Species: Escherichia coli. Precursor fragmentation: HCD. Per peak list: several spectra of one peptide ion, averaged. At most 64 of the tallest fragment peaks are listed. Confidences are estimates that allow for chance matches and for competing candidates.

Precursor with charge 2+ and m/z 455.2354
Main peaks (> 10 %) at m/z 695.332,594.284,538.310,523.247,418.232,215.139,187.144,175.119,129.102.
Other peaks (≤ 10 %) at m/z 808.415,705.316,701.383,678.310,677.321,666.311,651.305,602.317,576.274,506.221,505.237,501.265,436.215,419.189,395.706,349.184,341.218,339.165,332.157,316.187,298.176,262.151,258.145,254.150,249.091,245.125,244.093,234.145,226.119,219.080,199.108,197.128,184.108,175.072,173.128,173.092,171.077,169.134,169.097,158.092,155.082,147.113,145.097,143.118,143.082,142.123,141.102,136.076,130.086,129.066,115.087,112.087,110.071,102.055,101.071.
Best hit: TLTASSSSR
Confidence: firm, 99%
Other possibilities: -
Modifications: none
Calculated mass: 908.4563 Da
Matched intensity: 70%
Bonds covered: 8 of 8
Source protein: Orotidine 5'-phosphate decarboxylase (pyrF, P08244)
Protein's organism: Escherichia coli
Annotated peaks: 187.14 -> a2, 695.33 -> y7, 523.25 -> y5, 594.28 -> y6, 215.14 -> b2, 175.12 -> y1, 436.22 -> y4, 145.10 -> TA-CO internal, 677.32 -> y7-H2O, 173.09 -> TA internal, 158.09 -> y1-NH3, 298.18 -> b3-H2O, 245.13 -> y2-NH3, 349.18 -> y3, 332.16 -> y3-NH3, 155.08 -> TA-H2O internal, 197.13 -> b2-H2O, 112.09 -> immonium R-NH3, 576.27 -> y6-H2O, 678.31 -> y7-NH3, 506.22 -> y5-NH3, 419.19 -> y4-NH3, 316.19 -> b3, 339.17 -> y7-H2O++, 505.24 -> y5-H2O, 262.15 -> y2, 395.71 -> y8-H2O++, 808.42 -> y8, 175.07 -> SS internal